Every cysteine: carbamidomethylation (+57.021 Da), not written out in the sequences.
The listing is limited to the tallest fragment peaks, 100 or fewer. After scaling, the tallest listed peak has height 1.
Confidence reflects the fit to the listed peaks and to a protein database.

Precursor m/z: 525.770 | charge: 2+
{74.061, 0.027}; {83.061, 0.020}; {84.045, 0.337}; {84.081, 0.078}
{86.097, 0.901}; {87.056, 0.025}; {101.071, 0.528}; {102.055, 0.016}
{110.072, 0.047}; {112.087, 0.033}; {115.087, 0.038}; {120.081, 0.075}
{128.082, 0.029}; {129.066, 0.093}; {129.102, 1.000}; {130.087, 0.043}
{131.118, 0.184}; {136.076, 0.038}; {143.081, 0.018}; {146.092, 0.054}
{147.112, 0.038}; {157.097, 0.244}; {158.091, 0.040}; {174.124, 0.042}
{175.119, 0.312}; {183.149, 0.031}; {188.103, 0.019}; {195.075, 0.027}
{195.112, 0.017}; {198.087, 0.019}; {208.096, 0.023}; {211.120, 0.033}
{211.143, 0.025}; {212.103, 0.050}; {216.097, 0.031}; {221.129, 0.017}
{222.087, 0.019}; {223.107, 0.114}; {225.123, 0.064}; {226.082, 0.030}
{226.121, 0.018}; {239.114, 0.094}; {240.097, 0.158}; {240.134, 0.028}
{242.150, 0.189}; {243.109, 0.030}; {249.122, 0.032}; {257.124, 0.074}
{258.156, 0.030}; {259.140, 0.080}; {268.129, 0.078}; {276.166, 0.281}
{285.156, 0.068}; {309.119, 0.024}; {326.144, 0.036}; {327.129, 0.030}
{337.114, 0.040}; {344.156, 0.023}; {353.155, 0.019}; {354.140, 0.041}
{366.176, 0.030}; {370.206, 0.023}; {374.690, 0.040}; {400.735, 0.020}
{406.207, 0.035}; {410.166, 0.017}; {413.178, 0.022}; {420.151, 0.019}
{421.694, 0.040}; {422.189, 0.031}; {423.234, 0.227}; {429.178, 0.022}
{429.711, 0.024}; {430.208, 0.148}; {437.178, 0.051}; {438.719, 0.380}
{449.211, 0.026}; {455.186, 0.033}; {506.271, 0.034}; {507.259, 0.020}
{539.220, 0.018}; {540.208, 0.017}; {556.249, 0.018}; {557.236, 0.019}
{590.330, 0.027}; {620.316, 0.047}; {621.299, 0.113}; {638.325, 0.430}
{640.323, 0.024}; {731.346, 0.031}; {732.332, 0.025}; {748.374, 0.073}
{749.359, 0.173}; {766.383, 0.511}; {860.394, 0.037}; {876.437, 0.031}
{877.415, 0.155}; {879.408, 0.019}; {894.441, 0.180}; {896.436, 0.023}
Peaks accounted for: 175.119 y1 +R, 276.166 y2 +T, 423.234 y3 +F, 638.325 y5 +NT, 766.383 y6 +Q, 894.441 y7 +Q, 157.097 b1 +[+43.0058]-I, 285.156 b2 +Q, 158.091 y1-NH3, 258.156 y2-H2O, 259.140 y2-NH3, 406.207 y3-NH3, 506.271 y4-H2O, 507.259 y4-NH3, 620.316 y5-H2O, 621.299 y5-NH3, 748.374 y6-H2O, 749.359 y6-NH3, 374.690 y6-H2O²⁺, 877.415 y7-NH3, 438.719 y7-H2O²⁺, 268.129 b2-NH3, 129.102 a1, 188.103 internal-NT-CO, 198.087 internal-NT-H2O, 216.097 internal-NT, 221.129 internal-TF-CO, 243.109 internal-QN, 249.122 internal-TF, 257.124 internal-QQ, 326.144 internal-QNT-H2O, 344.156 internal-QNT, 74.061 immonium T, 84.045 immonium Q-NH3, 86.097 immonium L/I, 87.056 immonium N, 101.071 immonium Q, 112.087 immonium R-NH3, 120.081 immonium F
Possible peptides:
* [+43.0058]-IQQNTFTR, 99%
Mods: carbamylation on the N-terminus; Formula: C44H71N15O15; Share of listed intensity explained: 72%; Backbone bonds with an ion: 6 of 7; Neutral mass: 1049.525 Da; Stretches of unproven order: N4-T5

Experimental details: Sample from Homo sapiens. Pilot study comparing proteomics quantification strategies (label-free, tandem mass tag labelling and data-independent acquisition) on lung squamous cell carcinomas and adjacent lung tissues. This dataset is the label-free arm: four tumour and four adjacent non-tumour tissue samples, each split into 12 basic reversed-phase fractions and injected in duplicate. Sample details: material: lung tissue; clinical group: adjacent non-tumor lung; method: label-free LC-MS/MS, Q Exactive, basic reversed-phase fractionation; fraction: bRPLC fraction 08. The digestion used trypsin. Fragmentation technique: HCD.